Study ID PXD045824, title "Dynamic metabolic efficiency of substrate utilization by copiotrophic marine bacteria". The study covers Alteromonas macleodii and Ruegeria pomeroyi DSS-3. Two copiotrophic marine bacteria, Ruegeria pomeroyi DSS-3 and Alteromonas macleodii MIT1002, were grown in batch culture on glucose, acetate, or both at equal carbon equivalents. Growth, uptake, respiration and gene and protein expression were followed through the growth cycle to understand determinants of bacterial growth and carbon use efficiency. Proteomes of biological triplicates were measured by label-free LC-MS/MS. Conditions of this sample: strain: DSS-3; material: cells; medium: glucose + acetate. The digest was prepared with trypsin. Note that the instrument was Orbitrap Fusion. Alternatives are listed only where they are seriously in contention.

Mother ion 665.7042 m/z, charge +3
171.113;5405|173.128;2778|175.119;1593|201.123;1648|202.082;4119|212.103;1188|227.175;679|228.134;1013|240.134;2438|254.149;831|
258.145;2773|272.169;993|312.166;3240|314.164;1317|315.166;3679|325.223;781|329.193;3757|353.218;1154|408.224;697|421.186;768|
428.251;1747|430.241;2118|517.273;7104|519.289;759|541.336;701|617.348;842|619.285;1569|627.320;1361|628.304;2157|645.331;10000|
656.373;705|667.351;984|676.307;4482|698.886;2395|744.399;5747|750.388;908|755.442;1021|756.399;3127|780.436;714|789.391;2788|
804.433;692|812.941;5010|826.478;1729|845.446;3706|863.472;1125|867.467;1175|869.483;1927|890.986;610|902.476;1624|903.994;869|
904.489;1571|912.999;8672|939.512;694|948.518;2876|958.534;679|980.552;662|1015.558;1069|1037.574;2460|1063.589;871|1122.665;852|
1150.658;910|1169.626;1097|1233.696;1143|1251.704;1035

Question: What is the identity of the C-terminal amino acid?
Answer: R, that is, arginine.

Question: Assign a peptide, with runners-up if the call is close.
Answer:
#1 VASLLDRAPNLTVQSTPGR (0.99)

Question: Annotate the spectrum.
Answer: 171.113 [b2], 173.128 [internal SL-CO], 175.119 [y1], 201.123 [internal SL], 212.103 [internal PN], 227.175 [internal LL], 228.134 [internal NL], 240.134 [b3-H2O], 258.145 [b3], 312.166 [y3-NH3], 314.164 [y6-H2O²⁺], 329.193 [y3], 353.218 [b4-H2O], 430.241 [y4], 517.273 [y5], 519.289 [b10²⁺], 617.348 [b12-H2O²⁺], 627.320 [y6-H2O], 628.304 [y6-NH3], 645.331 [y6], 698.886 [y13²⁺], 744.399 [y7], 755.442 [b7], 756.399 [y14²⁺], 804.433 [y15-NH3²⁺], 812.941 [y15²⁺], 826.478 [b8], 845.446 [y8], 869.483 [y16²⁺], 902.476 [b18-NH3²⁺], 903.994 [y17-H2O²⁺], 904.489 [y17-NH3²⁺], 912.999 [y17²⁺], 939.512 [y18-H2O²⁺], 948.518 [y18²⁺], 958.534 [y9], 1037.574 [b10], 1122.665 [a11], 1150.658 [b11], 1169.626 [y11], 1233.696 [b12-H2O], 1251.704 [b12]
Probable co-eluting peptide: SNILLIGPTGC(cam)GK (2+, m/z 665.36): 202.082 [b2], 315.166 [b3], 421.186 [y4], 428.251 [b4], 541.336 [b5], 619.285 [y6], 676.307 [y7], 789.391 [y8], 1015.558 [y10]